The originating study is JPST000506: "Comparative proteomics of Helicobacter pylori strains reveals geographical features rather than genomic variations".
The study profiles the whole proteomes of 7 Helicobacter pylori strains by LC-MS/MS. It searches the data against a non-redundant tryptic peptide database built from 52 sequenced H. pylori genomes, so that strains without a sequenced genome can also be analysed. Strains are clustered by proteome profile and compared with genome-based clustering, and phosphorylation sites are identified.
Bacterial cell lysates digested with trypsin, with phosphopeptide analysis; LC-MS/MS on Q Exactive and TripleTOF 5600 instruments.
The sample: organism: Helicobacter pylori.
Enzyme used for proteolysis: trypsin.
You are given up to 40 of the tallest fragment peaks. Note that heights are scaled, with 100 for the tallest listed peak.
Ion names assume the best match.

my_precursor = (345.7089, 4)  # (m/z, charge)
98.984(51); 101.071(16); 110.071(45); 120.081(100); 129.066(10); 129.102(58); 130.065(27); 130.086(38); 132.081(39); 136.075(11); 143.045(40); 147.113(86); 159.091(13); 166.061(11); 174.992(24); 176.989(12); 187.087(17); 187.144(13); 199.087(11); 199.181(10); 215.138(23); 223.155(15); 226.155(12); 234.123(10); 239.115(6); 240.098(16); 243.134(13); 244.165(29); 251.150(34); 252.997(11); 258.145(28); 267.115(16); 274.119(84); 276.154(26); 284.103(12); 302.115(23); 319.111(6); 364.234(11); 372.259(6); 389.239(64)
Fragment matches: y1 +K at 147.11, y2 +P at 244.17, y3 +K at 372.26, y1-H2O at 129.10, y1-NH3 at 130.09, y2-H2O at 226.16, b2-H2O at 239.12, b2-NH3 at 240.10, a1 at 101.07, int. ILH at 364.23, immonium H at 110.07, immonium F at 120.08
Top hit: QQQFILHIKPK - 0.90
Calculated mass: 1378.8085 Da; Error: -1.5 ppm; Backbone bonds with an ion: 3 of 10; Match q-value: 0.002; Precursor neutral mass: 1378.806 Da